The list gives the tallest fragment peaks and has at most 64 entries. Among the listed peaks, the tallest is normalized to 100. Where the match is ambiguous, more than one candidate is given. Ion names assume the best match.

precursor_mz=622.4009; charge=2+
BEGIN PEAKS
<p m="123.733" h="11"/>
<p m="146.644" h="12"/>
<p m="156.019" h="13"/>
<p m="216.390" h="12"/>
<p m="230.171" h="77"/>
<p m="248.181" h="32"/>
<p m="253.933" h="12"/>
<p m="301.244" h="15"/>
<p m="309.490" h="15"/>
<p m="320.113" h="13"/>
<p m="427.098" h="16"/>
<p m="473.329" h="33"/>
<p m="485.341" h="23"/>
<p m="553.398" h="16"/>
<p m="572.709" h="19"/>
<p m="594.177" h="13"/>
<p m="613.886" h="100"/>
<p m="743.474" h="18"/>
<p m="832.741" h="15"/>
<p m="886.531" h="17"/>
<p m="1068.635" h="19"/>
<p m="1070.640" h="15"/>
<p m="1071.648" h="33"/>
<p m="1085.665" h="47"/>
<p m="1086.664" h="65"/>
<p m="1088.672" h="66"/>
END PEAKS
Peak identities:
473.329  y2
485.341  b2
301.244  a1
613.886  parent-NH3 2+
230.171  whole tag
Peptide call: (tmt)-VRGQTPK(tmt) (confidence 85%)
Chemical formula: C49[13C]8H100N14[15N]2O14; Precursor mass error: +4.7 ppm; Intensity explained: 34%; Bonds covered: 2 of 6; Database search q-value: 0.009; From protein: Ubiquitin-like FUBI-ribosomal protein eS30 fusion protein (Fau, P62862); Organism: Mus musculus; Residues whose order the peaks leave open: V1-R2, G3-T5, P6-K7

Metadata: The analysed material came from Mus musculus. Recorded for this sample: material: spinal cord, Triton X-100 insoluble fraction; extract: 0.5% Triton X-100 insoluble fraction. The sample was digested using trypsin. Instrument of acquisition: Orbitrap Fusion Lumos.